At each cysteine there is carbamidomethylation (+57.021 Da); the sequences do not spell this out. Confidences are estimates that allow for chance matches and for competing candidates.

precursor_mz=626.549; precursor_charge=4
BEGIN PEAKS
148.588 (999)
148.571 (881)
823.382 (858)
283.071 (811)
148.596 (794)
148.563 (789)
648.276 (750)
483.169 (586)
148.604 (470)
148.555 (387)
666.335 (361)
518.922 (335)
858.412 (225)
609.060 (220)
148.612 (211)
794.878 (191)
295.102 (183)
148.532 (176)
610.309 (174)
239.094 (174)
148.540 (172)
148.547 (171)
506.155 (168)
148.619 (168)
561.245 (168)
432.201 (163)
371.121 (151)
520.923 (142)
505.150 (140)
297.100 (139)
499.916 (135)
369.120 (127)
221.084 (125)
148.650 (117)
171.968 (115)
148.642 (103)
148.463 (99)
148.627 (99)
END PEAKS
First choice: RPVSEPHRPMSGPCGPISEPCR
Estimated confidence: 0.90
Other candidates: nothing close
Modified residues: only the fixed ones; Formula: C103H167N35O32S3; Calculated monoisotopic mass: 2502.1679 Da; Bonds covered: 6 of 21; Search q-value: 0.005; Precursor neutral mass: 2502.167 Da; Order taken from the database: R1-G12, P13-C14, P16-I17, P20-R22
Identified fragments: [(432.20, "y(3)"), (561.25, "y(4)"), (648.28, "y(5)"), (666.34, "b(12) 2+"), (794.88, "b(14) 2+"), (823.38, "b(15) 2+"), (858.41, "y(7)")]

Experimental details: Proteins were digested with trypsin. Acquisition: HCD on Orbitrap Fusion Lumos.